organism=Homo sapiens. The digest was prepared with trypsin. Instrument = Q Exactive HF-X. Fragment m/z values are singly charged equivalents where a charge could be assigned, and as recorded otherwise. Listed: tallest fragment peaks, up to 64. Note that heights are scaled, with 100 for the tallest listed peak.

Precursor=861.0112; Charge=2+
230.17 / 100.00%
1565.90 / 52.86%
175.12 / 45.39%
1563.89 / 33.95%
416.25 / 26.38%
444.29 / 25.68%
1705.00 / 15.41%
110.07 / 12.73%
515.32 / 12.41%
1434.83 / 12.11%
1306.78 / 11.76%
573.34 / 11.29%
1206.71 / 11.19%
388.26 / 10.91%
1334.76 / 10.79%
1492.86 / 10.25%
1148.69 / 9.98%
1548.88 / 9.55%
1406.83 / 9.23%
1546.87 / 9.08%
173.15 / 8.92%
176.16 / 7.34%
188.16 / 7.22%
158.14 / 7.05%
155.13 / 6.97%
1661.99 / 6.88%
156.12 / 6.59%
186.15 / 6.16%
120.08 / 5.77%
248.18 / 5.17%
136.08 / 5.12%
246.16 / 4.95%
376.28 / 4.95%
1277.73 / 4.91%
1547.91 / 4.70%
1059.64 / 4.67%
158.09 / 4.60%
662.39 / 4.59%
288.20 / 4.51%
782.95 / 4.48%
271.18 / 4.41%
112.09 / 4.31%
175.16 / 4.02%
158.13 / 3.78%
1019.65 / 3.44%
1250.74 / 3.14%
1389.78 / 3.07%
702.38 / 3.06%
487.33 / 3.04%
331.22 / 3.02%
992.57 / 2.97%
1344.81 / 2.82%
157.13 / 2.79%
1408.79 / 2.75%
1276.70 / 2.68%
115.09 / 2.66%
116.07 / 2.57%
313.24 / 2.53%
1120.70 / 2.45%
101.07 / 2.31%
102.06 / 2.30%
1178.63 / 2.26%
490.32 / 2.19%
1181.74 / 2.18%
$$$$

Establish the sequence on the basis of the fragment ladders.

For the precursor at m/z 861.0112 in charge state 2+, the neutral mass is 1720.008 Da.

y ions: C-terminus first, starting mass water plus a proton (19.018):
y1 175.12: +156.10 = R
y2 288.20: +113.08 = L/I
y 444.29: +156.09 = a gap that could be R, or G + V
y 573.34: +129.05 = E
y 702.38: +129.04 = E
y 1059.64: +357.26 = K(+229.16)
y 1206.71: +147.07 = F
Delta mass, final y ion to intact peptide (MH+): 514.31 = a gap that could be E + R, or V + W, after taking off the terminal +229.16

b ions: N-terminus first, starting mass one proton (1.007):
b1 416.25: +415.24 = W with the terminal +229.16
b2 515.32: +99.07 = V
b3 662.39: +147.07 = F
b4 1019.65: +357.26 = K(+229.16)
b5 1148.69: +129.04 = E
b6 1277.73: +129.04 = E
b7 1334.76: +57.03 = G
From the end of the b ladder to the whole peptide (MH+, less water): 368.24 = a stretch that the mass alone does not identify

Joining the ladders at b 1334.76 and y 288.20: 99.06 = V

Peptide: (tmt)-WVFK(tmt)EEGVLR | calculated mass: 1720.008 Da. These steps cannot tell L from I.

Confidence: very high, 99%
Annotation:
230.17  cleaved tag
175.12  y1
416.25  b1
444.29  y4
515.32  b2
573.34  y5
1206.71  y8
388.26  a1
1334.76  b7
1148.69  b5
120.08  F immonium
1277.73  b6
1059.64  y7
158.09  y1-NH3
662.39  b3
288.20  y2
271.18  y2-NH3
112.09  R-NH3 immonium
1019.65  b4
702.38  y6
487.33  a2
1120.70  a5
102.06  E immonium